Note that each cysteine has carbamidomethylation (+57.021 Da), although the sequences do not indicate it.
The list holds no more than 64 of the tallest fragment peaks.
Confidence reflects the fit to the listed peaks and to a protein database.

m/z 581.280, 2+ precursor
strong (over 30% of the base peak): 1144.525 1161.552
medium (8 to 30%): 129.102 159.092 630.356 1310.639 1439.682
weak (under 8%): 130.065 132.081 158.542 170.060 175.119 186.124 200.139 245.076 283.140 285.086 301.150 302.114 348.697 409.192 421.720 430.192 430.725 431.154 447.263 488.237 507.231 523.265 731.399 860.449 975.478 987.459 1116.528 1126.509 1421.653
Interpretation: WDETPKTER
Probability: 0.99
PTMs: none
Formula: C50H76N14O18
Theoretical neutral mass: 1160.5462 Da
Explained intensity: 56%
Bond coverage: 5 of 8
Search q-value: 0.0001
Taxon: Homo sapiens
Residues the ladder does not order: P5-E8
What each peak is: 175.119 -> y1+ | 630.356 -> y5+ | 731.399 -> y6+ | 860.449 -> y7+ | 430.725 -> y7++ | 975.478 -> y8+ | 488.237 -> y8++ | 302.114 -> b2+ | 431.154 -> b3+ | 987.459 -> b8+ | 421.720 -> y7-H2O++ | 1161.552 -> parent+ | 159.092 -> immonium W

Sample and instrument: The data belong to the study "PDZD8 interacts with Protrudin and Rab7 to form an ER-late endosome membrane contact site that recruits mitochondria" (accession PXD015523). Species: Homo sapiens. The sample was digested using trypsin. Measurements were performed with Q Exactive Plus as the instrument. Where isotope peaks gave a fragment's charge, it was converted to its singly charged m/z.